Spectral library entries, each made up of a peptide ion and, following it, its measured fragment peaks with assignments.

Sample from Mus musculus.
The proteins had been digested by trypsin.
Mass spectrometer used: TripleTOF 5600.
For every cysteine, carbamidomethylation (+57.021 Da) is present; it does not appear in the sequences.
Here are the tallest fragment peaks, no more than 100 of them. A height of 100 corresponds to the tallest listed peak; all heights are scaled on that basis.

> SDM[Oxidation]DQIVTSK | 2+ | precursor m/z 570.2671
129.104	8	?
130.089	4	y1-NH3
157.060	5	?
175.123	9	?
210.022	38	?
212.027	9	?
216.135	5	y2-H2O
234.144	15	y2
241.121	5	?
244.095	6	?
263.069	8	?
286.134	5	?
332.089	5	b3-H2O
335.186	14	y3
335.201	27	?
401.134	9	?
416.233	4	?
421.060	10	?
434.260	30	y4
476.218	6	?
503.231	4	?
517.337	4	?
529.253	6	?
539.306	5	?
547.334	14	?
552.281	4	?
609.315	4	?
642.263	6	?
644.305	10	?
658.387	11	y6-NH3
675.406	5	y6
676.409	6	?
688.261	4	b6-H2O
706.278	8	b6
718.385	17	?
719.349	8	?
719.375	17	?
719.402	4	?
764.400	6	?
782.323	7	?
787.324	7	b7-H2O
790.417	13	y7
790.449	8	?
805.327	6	b7
827.431	7	?
854.370	5	?
937.422	4	?
937.469	14	y8
937.477	6	?
938.499	3	?
985.478	3	?
1121.525	14	?
1139.465	18	?
1139.522	100	precursor
1139.661	21	?
Confidence: 0.99

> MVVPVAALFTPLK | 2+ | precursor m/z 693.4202
104.051	4	Imm-M
158.100	2	?
169.130	6	?
186.093	2	?
197.129	5	internal VP
203.117	15	?
221.094	2	?
231.115	38	b2
247.111	2	?
268.165	5	internal PVA
284.127	2	?
285.161	8	?
311.208	3	?
330.185	21	b3
339.202	11	internal PVAA
357.246	11	y3
363.141	2	?
383.153	4	?
390.166	3	?
424.286	3	?
440.256	3	?
452.289	5	internal PVAAL
458.294	4	y4
458.315	2	?
459.289	3	?
500.290	2	?
504.230	2	?
514.201	3	?
575.283	4	?
585.233	4	?
587.351	2	y5-H2O
599.360	3	internal PVAALF
601.317	2	?
605.371	5	y5
657.284	4	?
675.229	3	?
675.445	2	?
682.392	3	?
688.378	3	?
700.416	6	?
718.451	8	y6
757.325	2	?
781.470	3	b8
789.484	13	y7
801.435	2	?
801.470	4	?
856.421	4	?
856.952	2	?
860.502	5	?
860.535	20	y8
860.566	6	?
861.553	2	?
872.510	3	?
882.442	2	?
928.539	5	b9
929.924	2	?
929.981	3	?
959.568	3	?
959.616	10	?
983.516	2	?
1030.600	2	?
1039.647	2	?
1056.648	100	y10
1056.677	28	?
1057.629	13	?
1057.739	3	?
1094.541	2	?
1155.686	7	?
1155.709	5	y11
1155.719	10	?
1155.748	8	?
1254.794	2	y12
1322.702	3	?
1385.823	46	precursor
Confidence: 0.99

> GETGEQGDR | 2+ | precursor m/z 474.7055
102.054	14	Imm-E
124.039	9	?
129.065	9	?
129.101	13	?
141.066	21	?
158.094	7	y1-NH3
159.073	25	?
159.085	14	?
175.117	33	y1
186.091	9	?
187.071	21	b2
213.098	7	?
224.103	14	?
240.099	9	?
255.111	7	?
270.114	12	b3-H2O
273.122	9	y2-NH3
288.118	10	b3
301.112	9	internal QGD
327.138	11	?
330.143	9	y3-NH3
347.164	44	y3
398.168	9	?
440.229	8	?
441.171	15	?
456.696	12	?
457.221	14	y4-H2O
458.197	31	y4-NH3
522.203	9	?
569.203	9	?
586.257	9	y5-H2O
602.247	7	b6
604.266	30	y5
604.297	10	?
643.280	6	y6-H2O
644.271	12	y6-NH3
661.280	63	y6
661.301	81	?
687.289	8	?
718.315	3	?
744.325	19	y7-H2O
744.339	14	?
756.278	4	b8-H2O
762.338	100	y7
762.346	30	?
762.384	9	?
784.357	4	?
809.358	3	?
826.407	3	?
913.360	12	?
930.391	63	?
1201.562	6	?
1610.789	3	?
Confidence: 0.99